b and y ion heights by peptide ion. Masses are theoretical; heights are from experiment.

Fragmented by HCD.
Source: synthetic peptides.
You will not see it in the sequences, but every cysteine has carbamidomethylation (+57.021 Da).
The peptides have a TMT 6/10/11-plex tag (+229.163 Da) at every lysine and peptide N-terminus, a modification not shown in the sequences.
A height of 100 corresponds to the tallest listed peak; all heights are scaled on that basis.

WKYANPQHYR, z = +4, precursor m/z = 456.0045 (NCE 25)
- 175.1190 | 14 (y1)
- 238.1242 | 4 (y3 2+)
- 338.1823 | 8 (y2)
- 350.6799 | 36 (y5 2+)
- 387.2574 | 8 (b2 2+)
- 468.7890 | 10 (b3 2+)
- 475.2412 | 38 (y3)
- 495.2785 | 1 (b8 3+)
- 504.3076 | 25 (b4 2+)
- 549.6330 | 2 (b9 3+)
- 561.3290 | 100 (b5 2+)
- 603.2997 | 7 (y4)
- 609.8554 | 2 (b6 2+)
- 673.8847 | 8 (b7 2+)
- 700.3525 | 10 (y5)

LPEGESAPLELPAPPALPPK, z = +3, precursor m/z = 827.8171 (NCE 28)
- 285.6943 | 7 (y3 2+)
- 343.2543 | 2 (b1)
- 376.2757 | 7 (y1)
- 426.2812 | 3 (y6 2+)
- 473.3285 | 4 (y2)
- 474.8076 | 100 (y7 2+)
- 558.8525 | 9 (y9 2+)
- 570.3813 | 44 (y3)
- 615.3946 | 2 (y10 2+)
- 683.4653 | 2 (y4)
- 754.5024 | 1 (y5)
- 755.4137 | 3 (b5)
- 842.4457 | 2 (b6)
- 851.5552 | 8 (y6)
- 913.4828 | 29 (b7)
- 948.6080 | 24 (y7)
- 1019.6451 | 2 (y8)
- 1116.6979 | 12 (y9)
- 1123.6196 | 2 (b9)
- 1252.6622 | 11 (b10)
- 1365.7463 | 21 (b11)
- 1533.8362 | 15 (b13)

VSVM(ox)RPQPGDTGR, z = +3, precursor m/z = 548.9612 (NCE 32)
- 175.1190 | 10 (y1)
- 333.1881 | 100 (y3)
- 409.7414 | 20 (b5 2+)
- 515.3391 | 10 (b3)
- 522.2971 | 10 (b7 2+)
- 602.2892 | 30 (y6)
- 656.8477 | 90 (b10 2+)
- 735.8823 | 10 (b12 2+)
- 827.4006 | 20 (y8)